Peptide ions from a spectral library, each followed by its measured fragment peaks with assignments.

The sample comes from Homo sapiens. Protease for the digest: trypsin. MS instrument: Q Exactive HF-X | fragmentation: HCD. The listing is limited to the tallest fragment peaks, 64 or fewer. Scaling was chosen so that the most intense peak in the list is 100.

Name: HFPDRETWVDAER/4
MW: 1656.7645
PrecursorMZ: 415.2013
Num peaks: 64
101.072 5
102.056 4 imm E
110.072 33 imm H
120.082 14 imm F
129.067 10
129.103 11
130.066 23
138.067 4
145.062 6
147.115 9
158.094 5 y1-NH3
159.078 6
159.093 31 imm W
172.109 5
173.057 69
175.120 30 y1
183.150 10
184.114 9
185.166 8
187.073 5
187.146 13
196.113 6
198.089 7
199.073 22
201.126 4
212.634 4
216.100 17
226.084 9
228.099 4
244.094 100
246.182 10
257.141 35 a2
270.110 9
283.106 7
285.136 44 b2
286.143 7 internal VDA
287.139 5 y2-NH3
288.084 9
301.116 26
301.291 5
304.164 14 y2
329.111 5
339.095 4
344.979 7
347.836 28
352.127 6
370.138 8
375.201 38 y3
398.132 11
442.210 14 b7(2+)
452.720 5
472.220 8 y4-H2O
490.229 65 y4
521.251 18
535.249 12 b8(2+)
585.325 5
589.294 4 y5
599.280 5 internal PDRET
616.402 5
621.267 12
717.416 6
734.349 6
757.370 10 y6-H2O
785.361 8 internal PDRETW
Confidence in the match: near certain, 99%